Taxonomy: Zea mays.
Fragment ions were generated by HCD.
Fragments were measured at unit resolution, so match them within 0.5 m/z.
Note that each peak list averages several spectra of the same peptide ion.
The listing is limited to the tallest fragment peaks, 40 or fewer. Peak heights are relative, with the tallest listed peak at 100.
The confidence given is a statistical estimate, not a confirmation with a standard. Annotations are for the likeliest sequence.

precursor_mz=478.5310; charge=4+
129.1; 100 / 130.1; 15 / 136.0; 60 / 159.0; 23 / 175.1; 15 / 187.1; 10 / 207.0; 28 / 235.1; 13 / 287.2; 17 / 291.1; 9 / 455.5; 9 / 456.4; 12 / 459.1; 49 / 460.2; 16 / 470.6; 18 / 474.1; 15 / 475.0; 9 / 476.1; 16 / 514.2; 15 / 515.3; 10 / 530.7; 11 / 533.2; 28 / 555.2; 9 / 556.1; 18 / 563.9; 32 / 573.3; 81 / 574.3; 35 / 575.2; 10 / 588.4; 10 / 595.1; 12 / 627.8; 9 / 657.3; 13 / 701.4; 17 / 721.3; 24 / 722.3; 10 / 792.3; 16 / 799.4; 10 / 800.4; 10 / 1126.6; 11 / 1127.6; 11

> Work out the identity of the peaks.
y1 175.1, y4 476.1, y5 573.3, y6 701.4, y7 800.4, y10 1126.6, y10^2 563.9, y11^2 627.8, y14^3 514.2, y15^2 799.4, y15^3 533.2, y17^3 595.1, b5^2 235.1, b7 657.3, y4-NH3 459.1, a3 or y5^2 287.2, b11^2 or b6 556.1, p-H2O^4 474.1, y4-NH3 isotope 460.2, y5 isotope 574.3

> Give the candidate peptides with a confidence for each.
KSVGPSTKPTQVKPSTLR
Certainty: 99%

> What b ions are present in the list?
b5 and b7.